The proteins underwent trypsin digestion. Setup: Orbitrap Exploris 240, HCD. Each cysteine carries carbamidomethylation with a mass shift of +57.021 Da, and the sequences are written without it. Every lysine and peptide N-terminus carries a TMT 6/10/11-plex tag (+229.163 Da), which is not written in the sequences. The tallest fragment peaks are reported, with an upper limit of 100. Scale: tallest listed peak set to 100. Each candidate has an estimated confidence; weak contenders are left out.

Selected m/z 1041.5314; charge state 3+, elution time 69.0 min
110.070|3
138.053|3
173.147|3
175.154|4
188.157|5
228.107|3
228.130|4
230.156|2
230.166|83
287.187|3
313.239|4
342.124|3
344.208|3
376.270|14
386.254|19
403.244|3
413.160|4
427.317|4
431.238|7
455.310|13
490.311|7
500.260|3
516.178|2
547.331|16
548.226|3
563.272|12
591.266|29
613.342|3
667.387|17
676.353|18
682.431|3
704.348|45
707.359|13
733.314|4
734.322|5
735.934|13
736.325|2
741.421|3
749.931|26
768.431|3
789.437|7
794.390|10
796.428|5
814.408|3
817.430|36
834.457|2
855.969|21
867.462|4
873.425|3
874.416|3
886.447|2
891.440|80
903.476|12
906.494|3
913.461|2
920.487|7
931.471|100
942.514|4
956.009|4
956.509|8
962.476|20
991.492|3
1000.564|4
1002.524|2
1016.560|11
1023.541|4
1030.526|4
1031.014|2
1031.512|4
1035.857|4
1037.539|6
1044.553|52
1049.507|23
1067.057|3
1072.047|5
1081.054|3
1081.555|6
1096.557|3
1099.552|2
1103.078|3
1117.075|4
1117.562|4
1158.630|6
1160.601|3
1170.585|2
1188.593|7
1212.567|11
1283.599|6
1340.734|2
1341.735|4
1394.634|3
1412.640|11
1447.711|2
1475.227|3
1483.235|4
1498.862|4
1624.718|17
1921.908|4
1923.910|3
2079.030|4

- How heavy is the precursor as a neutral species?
  The calculation (m/z − 1.00728) × 3 returns 3121.572 Da.

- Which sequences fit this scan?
  GGSCLLNIPKPDEAYSAPSCGNK
Estimated probability: 99%

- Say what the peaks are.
  y1 376.270, y2 490.311, y3 547.331, y4 707.359, y5 794.390, y6 891.440, y7 962.476, y8 1049.507, y9 1212.567, y10 1283.599, y11 1412.640, y13 1624.718, y14(2+) 991.492, y15 2079.030, y16(2+) 1096.557, b1 287.187, b2 344.208, b3 431.238, b4 591.266, b5 704.348, b6 817.430, b7 931.471, b8 1044.553, b10 1498.862, b10(2+) 749.931, b12(2+) 855.969, b13(2+) 920.487, b14(2+) 956.009, b15(2+) 1037.539, b16(2+) 1081.054, y6-H2O 873.425, y6-NH3 874.416, y11-H2O 1394.634, y15-H2O(2+) 1031.014, b7-H2O 913.461, b10-NH3(2+) 741.421, b16-H2O(2+) 1072.047, a3 403.244, a4 563.272, a5 676.353, a6 789.437, a7 903.476, a8 1016.560, parent-NH3(3+) 1035.857, int. LN 228.130, int. PDE 342.124, int. PDEA 413.160, int. PK-CO 427.317, int. PK 455.310, int. PSCGN 516.178, int. PKPD 667.387, int. NIPK 682.431, int. PKPDE 796.428, int. PKPDEA 867.462, tag ion 230.166, b14(2+) iso1 956.509, y15-H2O(2+) iso1 1031.512, b16(2+) iso1 1081.555

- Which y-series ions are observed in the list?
  y1, y2, y3, y4, y5, y6, y7, y8, y9, y10, y11, y13, y14, y15 and y16.

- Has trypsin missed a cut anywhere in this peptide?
  Zero missed sites.